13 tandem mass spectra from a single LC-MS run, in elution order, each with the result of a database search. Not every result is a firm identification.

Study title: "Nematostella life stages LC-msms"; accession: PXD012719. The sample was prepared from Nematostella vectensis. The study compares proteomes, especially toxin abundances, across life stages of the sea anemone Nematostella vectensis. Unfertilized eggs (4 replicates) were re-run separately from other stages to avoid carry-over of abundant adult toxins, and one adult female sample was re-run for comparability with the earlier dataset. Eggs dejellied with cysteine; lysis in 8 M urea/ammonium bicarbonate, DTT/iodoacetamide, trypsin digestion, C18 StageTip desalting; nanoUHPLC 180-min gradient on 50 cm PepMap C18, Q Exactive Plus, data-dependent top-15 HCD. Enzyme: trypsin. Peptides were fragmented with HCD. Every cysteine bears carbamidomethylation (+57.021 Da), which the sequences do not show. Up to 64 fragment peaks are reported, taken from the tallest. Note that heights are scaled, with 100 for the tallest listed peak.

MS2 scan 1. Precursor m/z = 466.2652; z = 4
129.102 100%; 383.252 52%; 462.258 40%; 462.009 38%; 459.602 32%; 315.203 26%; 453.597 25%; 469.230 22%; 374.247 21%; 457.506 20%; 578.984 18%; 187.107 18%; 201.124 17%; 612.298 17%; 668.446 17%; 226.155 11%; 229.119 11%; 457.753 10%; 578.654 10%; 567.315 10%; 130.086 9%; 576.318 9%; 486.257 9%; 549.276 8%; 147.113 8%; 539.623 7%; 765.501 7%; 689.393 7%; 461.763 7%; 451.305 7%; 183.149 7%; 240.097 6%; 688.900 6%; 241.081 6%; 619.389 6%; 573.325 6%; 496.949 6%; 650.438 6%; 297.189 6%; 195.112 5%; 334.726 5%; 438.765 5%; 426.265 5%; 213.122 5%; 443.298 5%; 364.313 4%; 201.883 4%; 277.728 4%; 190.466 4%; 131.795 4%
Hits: unidentified

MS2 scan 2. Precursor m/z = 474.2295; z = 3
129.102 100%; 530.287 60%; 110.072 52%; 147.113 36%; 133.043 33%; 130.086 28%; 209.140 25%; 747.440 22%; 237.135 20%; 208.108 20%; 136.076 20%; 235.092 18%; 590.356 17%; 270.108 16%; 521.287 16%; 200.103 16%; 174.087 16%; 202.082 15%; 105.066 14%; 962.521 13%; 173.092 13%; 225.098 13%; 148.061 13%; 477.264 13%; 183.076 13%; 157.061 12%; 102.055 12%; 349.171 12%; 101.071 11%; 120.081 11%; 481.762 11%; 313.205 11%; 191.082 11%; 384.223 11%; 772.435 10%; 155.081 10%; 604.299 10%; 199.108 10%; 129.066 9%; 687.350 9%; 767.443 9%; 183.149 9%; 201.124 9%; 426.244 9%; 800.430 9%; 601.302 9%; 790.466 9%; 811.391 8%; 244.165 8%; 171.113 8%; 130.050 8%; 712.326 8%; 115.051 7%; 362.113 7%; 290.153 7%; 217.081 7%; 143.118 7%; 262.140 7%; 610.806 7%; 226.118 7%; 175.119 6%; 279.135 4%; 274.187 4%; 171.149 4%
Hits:
1) SNPCLGLGVSSSDK: 80%
Annotated peaks:
129.102: y1-H2O
130.086: y1-NH3
133.043: C(cam) immonium
147.113: y1
174.087: a2
202.082: b2
262.140: y2
349.171: y3
481.762: y10(2+)
601.302: y12-H2O(2+)
604.299: y6-H2O
962.521: y10

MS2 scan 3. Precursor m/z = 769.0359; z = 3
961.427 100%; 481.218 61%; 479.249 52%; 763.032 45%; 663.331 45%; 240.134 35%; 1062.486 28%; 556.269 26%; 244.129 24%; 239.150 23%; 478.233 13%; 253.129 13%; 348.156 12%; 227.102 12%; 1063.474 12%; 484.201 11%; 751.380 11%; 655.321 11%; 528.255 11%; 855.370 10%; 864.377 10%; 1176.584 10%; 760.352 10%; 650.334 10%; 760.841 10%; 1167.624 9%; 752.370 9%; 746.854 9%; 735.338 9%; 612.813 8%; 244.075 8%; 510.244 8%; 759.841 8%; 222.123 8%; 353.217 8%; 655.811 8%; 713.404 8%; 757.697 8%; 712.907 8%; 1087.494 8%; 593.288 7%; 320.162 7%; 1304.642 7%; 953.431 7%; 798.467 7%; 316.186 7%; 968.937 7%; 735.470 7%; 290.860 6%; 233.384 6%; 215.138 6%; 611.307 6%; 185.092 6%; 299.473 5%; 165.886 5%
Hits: unknown

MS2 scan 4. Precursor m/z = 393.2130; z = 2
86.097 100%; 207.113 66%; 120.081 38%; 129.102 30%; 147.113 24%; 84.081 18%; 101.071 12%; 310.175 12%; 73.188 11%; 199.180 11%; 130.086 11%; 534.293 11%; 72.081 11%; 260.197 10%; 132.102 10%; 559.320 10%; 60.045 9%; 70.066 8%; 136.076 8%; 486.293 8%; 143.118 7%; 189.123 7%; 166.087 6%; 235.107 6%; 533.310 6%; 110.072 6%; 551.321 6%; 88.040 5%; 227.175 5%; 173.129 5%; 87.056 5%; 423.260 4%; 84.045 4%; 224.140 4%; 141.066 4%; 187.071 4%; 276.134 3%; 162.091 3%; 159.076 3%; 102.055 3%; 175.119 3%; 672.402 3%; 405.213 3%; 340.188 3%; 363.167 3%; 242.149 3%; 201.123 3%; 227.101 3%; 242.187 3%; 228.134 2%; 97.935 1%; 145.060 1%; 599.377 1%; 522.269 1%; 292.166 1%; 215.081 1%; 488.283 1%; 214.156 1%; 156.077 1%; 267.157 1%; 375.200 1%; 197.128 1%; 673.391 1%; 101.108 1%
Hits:
1) SFIGAYK: 50%
Annotated peaks:
60.045: a1
84.081: K-NH3 immonium
86.097: L/I immonium
101.108: K immonium
120.081: F immonium
129.102: y1-H2O
130.086: y1-NH3
136.076: Y immonium
147.113: y1
207.113: a2
235.107: b2
242.149: internal IGA
292.166: y2-H2O
310.175: y2
405.213: b4
534.293: y5-NH3
551.321: y5

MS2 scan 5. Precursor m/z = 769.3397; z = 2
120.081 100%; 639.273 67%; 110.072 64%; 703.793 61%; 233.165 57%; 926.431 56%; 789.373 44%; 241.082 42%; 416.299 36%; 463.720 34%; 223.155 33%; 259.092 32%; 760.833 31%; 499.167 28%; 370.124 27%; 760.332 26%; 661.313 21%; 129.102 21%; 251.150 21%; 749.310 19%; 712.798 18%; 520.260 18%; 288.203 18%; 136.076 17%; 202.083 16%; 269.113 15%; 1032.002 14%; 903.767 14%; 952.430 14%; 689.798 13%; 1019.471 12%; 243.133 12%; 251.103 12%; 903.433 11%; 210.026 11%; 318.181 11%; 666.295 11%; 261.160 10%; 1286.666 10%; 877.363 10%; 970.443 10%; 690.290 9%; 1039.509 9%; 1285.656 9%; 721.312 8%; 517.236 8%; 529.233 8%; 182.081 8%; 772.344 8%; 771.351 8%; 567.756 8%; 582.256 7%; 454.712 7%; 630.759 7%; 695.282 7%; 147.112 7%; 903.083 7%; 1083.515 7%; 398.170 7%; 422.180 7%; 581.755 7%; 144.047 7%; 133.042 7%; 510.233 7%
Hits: no confident match

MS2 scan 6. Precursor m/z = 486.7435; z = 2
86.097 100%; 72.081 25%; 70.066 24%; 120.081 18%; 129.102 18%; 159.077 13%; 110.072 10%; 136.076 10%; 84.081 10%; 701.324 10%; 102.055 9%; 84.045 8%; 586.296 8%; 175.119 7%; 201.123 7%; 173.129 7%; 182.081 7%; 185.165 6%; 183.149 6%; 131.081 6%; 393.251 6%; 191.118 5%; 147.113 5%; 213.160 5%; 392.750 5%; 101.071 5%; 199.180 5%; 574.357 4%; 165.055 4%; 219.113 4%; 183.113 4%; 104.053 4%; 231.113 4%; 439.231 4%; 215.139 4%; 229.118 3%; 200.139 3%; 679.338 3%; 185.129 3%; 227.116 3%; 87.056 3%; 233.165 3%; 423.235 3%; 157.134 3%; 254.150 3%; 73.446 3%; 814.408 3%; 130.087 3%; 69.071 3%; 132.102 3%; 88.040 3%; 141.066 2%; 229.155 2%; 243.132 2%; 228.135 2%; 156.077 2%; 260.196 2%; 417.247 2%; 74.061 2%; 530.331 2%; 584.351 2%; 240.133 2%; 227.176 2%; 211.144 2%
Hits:
1) ASLDFYTR: 80%
Annotated peaks:
74.061: T immonium
86.097: L/I immonium
88.040: D immonium
120.081: F immonium
131.081: a2
136.076: Y immonium
141.066: b2-H2O
159.077: b2
173.129: internal SL-CO
175.119: y1
183.113: internal SL-H2O
201.123: internal SL
229.118: internal LD
254.150: b3-H2O
439.231: y3
586.296: y4
701.324: y5
814.408: y6

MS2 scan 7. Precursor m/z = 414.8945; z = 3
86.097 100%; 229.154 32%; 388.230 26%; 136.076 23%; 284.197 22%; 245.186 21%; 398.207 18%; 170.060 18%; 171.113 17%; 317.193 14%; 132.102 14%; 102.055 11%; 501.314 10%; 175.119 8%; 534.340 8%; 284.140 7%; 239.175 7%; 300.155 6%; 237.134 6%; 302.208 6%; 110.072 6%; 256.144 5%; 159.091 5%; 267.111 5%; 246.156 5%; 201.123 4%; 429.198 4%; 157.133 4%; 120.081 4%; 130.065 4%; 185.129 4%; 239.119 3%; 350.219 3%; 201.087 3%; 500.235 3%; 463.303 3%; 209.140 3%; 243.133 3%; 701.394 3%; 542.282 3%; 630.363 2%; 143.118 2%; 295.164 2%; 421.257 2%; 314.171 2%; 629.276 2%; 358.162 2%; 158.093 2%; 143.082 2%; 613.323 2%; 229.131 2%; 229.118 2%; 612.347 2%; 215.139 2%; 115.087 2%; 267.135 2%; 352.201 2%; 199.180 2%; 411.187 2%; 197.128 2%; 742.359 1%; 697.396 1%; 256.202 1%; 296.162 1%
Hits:
1) EVEALGGVEALR: 45%
Annotated peaks:
86.097: L/I immonium
102.055: a1
158.093: y1-NH3
175.119: y1
201.123: a2
229.118: b2
296.162: internal EAL-H2O
300.155: internal VEA
314.171: internal EAL
358.162: b3
411.187: b4-H2O
429.198: b4
542.282: b5
701.394: y7

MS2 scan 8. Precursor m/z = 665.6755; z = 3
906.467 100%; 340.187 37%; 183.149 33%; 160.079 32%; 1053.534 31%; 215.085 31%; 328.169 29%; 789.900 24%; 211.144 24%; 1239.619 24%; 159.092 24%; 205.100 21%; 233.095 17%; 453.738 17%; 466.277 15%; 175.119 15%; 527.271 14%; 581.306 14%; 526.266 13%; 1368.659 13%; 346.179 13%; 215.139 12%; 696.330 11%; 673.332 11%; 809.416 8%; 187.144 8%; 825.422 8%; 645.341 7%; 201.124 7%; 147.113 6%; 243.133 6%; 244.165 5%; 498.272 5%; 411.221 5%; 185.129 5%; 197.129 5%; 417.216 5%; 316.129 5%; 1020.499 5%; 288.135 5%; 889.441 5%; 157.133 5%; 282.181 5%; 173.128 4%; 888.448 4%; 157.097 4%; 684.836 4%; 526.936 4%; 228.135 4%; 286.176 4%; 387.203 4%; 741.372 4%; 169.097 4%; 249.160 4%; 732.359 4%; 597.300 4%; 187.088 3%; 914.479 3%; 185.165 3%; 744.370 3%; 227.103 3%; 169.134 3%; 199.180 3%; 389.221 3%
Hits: unidentified

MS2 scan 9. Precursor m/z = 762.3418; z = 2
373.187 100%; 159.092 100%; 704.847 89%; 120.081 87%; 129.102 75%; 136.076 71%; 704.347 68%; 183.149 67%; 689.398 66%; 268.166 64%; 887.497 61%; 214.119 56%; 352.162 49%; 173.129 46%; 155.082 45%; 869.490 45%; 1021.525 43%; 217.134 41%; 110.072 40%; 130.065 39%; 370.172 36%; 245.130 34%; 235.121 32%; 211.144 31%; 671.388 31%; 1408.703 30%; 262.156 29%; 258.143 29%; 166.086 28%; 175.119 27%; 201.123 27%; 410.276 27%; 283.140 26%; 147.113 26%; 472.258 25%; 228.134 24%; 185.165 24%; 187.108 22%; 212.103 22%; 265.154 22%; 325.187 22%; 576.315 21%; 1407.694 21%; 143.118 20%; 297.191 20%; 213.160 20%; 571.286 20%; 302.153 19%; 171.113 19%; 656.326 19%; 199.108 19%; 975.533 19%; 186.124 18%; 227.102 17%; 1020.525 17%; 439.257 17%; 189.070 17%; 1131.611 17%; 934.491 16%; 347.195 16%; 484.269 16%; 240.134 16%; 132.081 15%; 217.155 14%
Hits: unknown

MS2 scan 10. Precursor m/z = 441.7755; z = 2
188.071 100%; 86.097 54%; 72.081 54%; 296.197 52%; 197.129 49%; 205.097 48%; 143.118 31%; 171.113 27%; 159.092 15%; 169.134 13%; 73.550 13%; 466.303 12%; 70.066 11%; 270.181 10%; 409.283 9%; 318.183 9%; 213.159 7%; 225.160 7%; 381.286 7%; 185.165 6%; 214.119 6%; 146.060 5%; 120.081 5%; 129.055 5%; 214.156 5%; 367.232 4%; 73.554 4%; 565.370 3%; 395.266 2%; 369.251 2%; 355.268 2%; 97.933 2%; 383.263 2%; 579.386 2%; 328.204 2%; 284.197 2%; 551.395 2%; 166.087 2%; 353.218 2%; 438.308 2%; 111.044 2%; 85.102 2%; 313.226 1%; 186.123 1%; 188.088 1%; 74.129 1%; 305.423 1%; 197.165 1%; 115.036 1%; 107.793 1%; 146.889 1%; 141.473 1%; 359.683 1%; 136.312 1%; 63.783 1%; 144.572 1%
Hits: unidentified

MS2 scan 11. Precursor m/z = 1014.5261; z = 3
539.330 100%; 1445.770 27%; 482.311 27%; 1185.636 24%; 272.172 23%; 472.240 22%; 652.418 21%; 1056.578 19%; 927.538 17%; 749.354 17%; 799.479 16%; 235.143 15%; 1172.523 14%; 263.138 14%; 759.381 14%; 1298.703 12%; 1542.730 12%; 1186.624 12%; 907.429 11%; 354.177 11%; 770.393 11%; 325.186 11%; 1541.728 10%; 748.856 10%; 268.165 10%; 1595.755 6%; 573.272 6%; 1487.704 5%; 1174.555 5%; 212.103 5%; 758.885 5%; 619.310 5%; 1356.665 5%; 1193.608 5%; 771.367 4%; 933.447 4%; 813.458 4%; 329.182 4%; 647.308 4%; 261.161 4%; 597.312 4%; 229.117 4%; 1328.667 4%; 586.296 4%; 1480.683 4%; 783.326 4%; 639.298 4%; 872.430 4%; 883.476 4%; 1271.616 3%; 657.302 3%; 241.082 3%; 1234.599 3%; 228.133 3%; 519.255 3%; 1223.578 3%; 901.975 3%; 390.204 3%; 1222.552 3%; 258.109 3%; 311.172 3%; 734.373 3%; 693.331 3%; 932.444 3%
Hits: no confident match

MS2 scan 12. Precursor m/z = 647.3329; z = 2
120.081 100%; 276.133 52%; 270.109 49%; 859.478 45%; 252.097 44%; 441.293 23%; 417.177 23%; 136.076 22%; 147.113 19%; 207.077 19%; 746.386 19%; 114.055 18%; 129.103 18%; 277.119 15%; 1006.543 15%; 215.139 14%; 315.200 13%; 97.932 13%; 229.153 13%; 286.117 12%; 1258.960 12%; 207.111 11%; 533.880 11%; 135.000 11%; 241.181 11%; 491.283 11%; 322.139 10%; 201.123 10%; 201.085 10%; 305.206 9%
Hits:
1) (ac)-ASSFLEDLLEK: 95%
Annotated peaks:
114.055: b1
120.081: F immonium
129.103: y1-H2O
147.113: y1
201.085: b2
270.109: b3-H2O
322.139: internal SSF
417.177: b4-H2O
746.386: y6
859.478: y7
1006.543: y8

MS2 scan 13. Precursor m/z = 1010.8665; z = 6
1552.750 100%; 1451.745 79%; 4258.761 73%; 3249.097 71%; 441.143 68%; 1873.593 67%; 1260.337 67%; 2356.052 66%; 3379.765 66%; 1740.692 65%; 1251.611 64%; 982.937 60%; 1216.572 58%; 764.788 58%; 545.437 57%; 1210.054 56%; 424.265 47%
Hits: no reliable match